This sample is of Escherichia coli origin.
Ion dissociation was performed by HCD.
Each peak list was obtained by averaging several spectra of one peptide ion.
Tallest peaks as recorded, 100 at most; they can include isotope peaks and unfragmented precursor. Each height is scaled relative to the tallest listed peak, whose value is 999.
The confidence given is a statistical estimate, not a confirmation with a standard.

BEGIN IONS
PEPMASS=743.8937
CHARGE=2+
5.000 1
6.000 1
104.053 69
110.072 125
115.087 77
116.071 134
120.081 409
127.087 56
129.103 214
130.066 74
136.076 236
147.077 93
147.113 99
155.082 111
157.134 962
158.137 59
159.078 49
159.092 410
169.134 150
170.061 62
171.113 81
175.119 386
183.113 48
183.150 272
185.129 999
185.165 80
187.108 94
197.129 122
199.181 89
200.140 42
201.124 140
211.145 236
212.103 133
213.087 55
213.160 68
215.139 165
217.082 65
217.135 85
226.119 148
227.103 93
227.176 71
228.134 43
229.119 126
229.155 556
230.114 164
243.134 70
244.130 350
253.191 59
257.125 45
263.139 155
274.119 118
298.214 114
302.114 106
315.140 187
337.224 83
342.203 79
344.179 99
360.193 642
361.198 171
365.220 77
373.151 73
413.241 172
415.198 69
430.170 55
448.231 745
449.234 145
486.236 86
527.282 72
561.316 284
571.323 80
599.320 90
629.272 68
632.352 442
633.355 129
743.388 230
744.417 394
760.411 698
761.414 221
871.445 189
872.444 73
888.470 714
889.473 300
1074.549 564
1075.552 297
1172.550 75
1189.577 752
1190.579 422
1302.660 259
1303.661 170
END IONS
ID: ALLDWQQAISWR (0.99)
Modified residues: none | Elemental formula: C69H103N19O18 | Backbone bonds with an ion: 9 of 11 | Protein: Translocation and assembly module subunit TamB (tamB, P39321)
What each peak is: 157.13 is a2, 158.14 is a2+i, 159.09 is imm W, 175.12 is y1, 183.11 is IS-H2O internal, 185.13 is b2, 199.18 is LL-CO internal, 201.12 is IS internal, 227.18 is LL internal, 229.12 is LD internal, 257.13 is QQ internal, 274.12 is SW internal, 298.21 is b3, 302.11 is DW internal, 315.14 is WQ internal, 342.20 is LLD internal, 413.24 is b4, 415.20 is LDW internal, 430.17 is DWQ internal, 448.23 is y3, 449.23 is y3+i, 561.32 is y4, 571.32 is a5, 599.32 is b5, 632.35 is y5, 633.36 is y5+i, 760.41 is y6, 761.41 is y6+i, 871.45 is y7-NH3, 872.44 is y7-NH3+i, 888.47 is y7, 889.47 is y7+i, 1074.55 is y8, 1075.55 is y8+i, 1172.55 is y9-NH3, 1189.58 is y9, 1190.58 is y9+i, 1302.66 is y10, 1303.66 is y10+i